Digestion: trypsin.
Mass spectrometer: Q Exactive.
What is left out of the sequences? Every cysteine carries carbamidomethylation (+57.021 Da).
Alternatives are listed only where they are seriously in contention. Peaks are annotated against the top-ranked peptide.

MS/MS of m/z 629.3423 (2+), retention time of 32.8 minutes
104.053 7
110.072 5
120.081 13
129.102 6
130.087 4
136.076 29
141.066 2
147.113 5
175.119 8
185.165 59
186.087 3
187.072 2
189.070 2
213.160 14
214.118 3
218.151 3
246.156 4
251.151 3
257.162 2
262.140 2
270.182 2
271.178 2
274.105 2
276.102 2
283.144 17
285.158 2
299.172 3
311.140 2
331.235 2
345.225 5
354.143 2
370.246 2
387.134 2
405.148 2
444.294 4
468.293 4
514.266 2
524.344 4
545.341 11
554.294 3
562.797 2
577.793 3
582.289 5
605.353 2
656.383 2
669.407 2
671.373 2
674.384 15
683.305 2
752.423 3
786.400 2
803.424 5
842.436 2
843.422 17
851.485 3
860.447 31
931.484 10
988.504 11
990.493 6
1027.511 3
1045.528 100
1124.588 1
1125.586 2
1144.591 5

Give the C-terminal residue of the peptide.
R = arginine.

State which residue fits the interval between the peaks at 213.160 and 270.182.
With a residue mass of 57.021, glycine (G) matches the gap of 57.022.

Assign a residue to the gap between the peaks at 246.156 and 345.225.
Observed 99.069, residue mass 99.068, matched to valine (V).

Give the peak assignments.
1045.528 [y11], 185.165 [a2], 860.447 [y8], 843.422 [y8-NH3], 674.384 [y6], 213.160 [b2], 988.504 [y10], 545.341 [y5], 931.484 [y9], 175.119 [y1], 1144.591 [y12], 345.225 [y3], 803.424 [y7], 246.156 [y2], 444.294 [y4], 186.087 [int GGA], 214.118 [int VGG], 1027.511 [y11-H2O], 270.182 [b3], 285.158 [int VGGA], 187.072 [int GE], 514.266 [y11-H2O^2], 786.400 [y7-NH3], 842.436 [y8-H2O]

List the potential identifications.
  LVGGAGEETVVAR	99%

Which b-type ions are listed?
b2 and b3.

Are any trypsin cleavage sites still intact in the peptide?
There are none.

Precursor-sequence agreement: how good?
Using the theoretical m/z of 629.3435, one obtains an error of -1.9 ppm.

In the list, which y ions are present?
y1, y2, y3, y4, y5, y6, y7, y8, y9, y10, y11 and y12.